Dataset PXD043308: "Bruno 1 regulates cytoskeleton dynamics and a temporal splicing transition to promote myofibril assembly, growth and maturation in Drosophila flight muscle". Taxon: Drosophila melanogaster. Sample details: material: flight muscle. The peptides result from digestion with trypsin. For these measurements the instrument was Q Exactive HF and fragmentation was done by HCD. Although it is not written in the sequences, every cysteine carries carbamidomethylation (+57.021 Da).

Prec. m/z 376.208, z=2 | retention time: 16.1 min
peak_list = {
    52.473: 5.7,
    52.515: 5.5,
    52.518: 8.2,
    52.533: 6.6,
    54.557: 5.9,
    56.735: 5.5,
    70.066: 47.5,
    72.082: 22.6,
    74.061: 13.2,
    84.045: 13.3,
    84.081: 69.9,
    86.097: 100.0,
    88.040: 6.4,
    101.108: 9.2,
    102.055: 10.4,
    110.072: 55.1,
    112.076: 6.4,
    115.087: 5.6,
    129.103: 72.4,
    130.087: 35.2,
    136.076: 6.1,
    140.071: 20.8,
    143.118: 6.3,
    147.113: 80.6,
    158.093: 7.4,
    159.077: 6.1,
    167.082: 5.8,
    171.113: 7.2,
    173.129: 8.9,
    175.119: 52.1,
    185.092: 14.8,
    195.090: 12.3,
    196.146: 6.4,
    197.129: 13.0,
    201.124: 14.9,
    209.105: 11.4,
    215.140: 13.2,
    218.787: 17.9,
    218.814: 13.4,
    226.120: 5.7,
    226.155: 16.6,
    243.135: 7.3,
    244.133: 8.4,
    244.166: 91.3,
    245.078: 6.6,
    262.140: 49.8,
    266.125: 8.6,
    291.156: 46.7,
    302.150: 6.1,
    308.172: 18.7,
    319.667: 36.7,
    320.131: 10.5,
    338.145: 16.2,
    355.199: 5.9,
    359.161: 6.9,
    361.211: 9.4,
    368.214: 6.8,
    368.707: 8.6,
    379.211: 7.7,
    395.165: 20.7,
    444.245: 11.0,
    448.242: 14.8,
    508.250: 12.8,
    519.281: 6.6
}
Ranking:
1. LGHAEPK: 99%
Formula: C33H54N10O10
Intensity explained: 65%
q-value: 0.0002
Measured neutral mass: 750.401 Da
Order not shown by the fragments: none
Peak assignments: 70.066 is Imm-P; 84.045 is Imm-E-H2O; 84.081 is Imm-K-NH3; 86.097 is Imm-L/I; 101.108 is Imm-K; 102.055 is Imm-E; 110.072 is Imm-H; 129.103 is y1-H2O; 130.087 is y1-NH3; 143.118 is a2; 147.113 is y1; 171.113 is b2; 195.090 is int. GH; 209.105 is int. HA; 226.155 is y2-H2O; 244.166 is y2; 266.125 is int. GHA; 291.156 is y5++; 308.172 is b3; 319.667 is y6++; 338.145 is int. HAE; 355.199 is y3-H2O; 379.211 is b4; 395.165 is int. GHAE; 444.245 is y4; 508.250 is b5